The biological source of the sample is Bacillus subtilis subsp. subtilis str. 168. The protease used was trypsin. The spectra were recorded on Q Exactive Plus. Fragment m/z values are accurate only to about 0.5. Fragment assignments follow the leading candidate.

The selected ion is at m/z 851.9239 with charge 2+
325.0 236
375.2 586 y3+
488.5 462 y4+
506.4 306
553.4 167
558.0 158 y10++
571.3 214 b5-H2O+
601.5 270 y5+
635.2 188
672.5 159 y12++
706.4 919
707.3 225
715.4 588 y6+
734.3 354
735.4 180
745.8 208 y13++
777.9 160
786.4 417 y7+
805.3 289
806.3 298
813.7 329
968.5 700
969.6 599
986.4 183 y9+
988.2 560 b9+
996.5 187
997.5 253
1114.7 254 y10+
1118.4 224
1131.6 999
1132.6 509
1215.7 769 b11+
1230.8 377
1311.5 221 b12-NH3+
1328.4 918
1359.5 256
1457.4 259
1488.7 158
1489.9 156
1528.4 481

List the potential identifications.
(pyro)-QTFTQQEAANIIEAR
Estimated confidence: confident

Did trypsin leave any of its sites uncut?
None present.